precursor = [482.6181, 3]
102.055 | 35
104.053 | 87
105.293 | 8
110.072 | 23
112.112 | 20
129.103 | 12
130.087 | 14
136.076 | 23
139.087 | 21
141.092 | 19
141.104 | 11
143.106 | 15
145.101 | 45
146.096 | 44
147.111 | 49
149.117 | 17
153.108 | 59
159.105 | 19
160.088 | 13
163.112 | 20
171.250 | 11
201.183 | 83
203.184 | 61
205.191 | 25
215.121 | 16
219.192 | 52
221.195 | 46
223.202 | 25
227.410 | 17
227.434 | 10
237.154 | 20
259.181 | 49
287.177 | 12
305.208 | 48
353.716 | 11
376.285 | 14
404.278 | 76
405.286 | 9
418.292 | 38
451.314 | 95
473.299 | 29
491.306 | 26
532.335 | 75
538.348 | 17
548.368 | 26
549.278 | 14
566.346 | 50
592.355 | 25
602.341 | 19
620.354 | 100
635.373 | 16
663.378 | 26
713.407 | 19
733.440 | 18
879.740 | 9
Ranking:
* [iTRAQ8plex]-VSELFDK[iTRAQ8plex] [98%]
Bond coverage: 6 of 6
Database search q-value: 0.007
Source protein: Sorting nexin (SNX6, A0A452F2R6)
Peak assignments: y1 +K[iTRAQ8plex] 451.31 | y2 +D 566.35 | y3 +F 713.41 | b1 +[iTRAQ8plex]-V 404.28 | b2 +S 491.31 | b3 +E 620.35 | b4 +L 733.44 | b2-H2O 473.30 | b3-H2O 602.34 | a1 376.29 | a3 592.36 | imm E 102.06 | whole tag 305.21

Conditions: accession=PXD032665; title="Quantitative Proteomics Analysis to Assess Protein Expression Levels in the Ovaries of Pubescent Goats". Organism(s): Capra hircus. Sample details: strain: Anhui white goat; material: ovary; itraq mix: prepubertal and pubertal ovaries. Cleavage enzyme: trypsin. Mass spectrometer used: Q Exactive HF.